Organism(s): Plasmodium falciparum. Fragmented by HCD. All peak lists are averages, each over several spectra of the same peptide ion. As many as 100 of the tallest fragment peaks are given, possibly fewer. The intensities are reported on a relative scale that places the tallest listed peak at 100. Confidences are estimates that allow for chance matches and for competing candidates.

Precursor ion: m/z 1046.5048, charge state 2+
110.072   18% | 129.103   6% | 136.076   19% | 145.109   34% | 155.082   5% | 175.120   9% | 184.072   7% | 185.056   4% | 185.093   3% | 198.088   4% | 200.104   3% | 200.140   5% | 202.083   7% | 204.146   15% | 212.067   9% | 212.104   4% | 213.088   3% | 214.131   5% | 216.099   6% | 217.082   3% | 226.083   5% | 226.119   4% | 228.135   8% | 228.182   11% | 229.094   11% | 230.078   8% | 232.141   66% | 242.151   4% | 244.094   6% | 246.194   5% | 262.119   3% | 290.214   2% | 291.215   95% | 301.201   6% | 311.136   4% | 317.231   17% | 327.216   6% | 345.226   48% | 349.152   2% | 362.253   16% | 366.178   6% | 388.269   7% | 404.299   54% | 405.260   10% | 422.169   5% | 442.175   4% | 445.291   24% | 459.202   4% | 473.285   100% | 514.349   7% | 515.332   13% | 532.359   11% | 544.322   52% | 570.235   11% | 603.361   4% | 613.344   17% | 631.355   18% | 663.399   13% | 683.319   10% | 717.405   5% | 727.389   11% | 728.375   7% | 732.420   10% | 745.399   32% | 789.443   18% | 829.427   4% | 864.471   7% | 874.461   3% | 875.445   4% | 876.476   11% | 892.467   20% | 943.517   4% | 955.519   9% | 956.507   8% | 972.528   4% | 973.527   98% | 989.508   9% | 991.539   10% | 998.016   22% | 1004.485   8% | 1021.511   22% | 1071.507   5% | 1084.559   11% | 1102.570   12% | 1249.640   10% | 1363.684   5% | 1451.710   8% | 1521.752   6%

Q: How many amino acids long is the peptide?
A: Residue count: 16.

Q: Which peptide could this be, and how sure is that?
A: (itraq4)-SIQASNFEPSGS(ph)MQLK(itraq4), probability 95%

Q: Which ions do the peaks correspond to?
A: y1+ at 291.215, y2+ at 404.299, y3+ at 532.359, y4+ at 663.399, y8+ at 1071.507, b1+ at 232.141, b2+ at 345.226, b3+ at 473.285, b4+ at 544.322, b5+ at 631.355, b6+ at 745.399, b7+ at 892.467, b8+ at 1021.511, y3-H2O+ at 514.349, y3-NH3+ at 515.332, y5-H3PO4+ at 732.420, y6-H3PO4+ at 789.443, y7-H3PO4+ at 876.476, y8-H3PO4+ at 973.527, y9-H3PO4+ at 1102.570, y10-H3PO4+ at 1249.640, y11-H3PO4+ at 1363.684, y13-H3PO4+ at 1521.752, b2-H2O+ at 327.216, b5-H2O+ at 613.344, b6-H2O+ at 727.389, b6-NH3+ at 728.375, b7-H2O+ at 874.461, b7-NH3+ at 875.445, b8-NH3+ at 1004.485, a1+ at 204.146, a2+ at 317.231, a3+ at 445.291, a5+ at 603.361, a6+ at 717.405, a7+ at 864.471, int SN-H2O at 184.072, int PS at 185.093, int QA at 200.104, int SN at 202.083, int IQ at 242.151, int NF at 262.119, int SNF at 349.152, intact tag at 145.109

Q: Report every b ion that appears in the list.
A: b1, b2, b3, b4, b5, b6, b7 and b8.